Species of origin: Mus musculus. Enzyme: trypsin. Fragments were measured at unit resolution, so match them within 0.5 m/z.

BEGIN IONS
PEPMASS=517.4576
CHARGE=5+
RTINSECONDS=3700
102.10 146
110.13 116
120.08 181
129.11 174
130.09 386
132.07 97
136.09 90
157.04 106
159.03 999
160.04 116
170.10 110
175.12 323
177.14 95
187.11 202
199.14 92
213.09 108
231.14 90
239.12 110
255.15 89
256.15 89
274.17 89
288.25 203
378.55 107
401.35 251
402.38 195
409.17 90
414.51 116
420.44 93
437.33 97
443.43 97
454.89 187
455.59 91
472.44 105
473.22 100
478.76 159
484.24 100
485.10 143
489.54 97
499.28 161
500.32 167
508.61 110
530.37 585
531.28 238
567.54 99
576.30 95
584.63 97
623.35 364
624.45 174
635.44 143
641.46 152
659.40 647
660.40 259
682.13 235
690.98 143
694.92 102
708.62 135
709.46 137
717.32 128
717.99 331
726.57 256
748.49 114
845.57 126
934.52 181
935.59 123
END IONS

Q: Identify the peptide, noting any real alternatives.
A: QKHSWGKDNSPDALSSWEELLR, 0.99

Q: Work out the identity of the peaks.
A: 110.13 = imm H; 129.11 = b_2^2; 159.03 = imm W; 175.12 = y_1; 288.25 = y_2; 401.35 = y_3; 484.24 = b_8^2; 530.37 = y_4; 531.28 = y_4 isotope; 659.40 = y_5; 660.40 = y_5 isotope; 690.98 = b_12^2; 708.62 = y_12^2; 726.57 = b_13^2; 845.57 = y_6

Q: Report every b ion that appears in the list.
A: b2, b8, b12 and b13.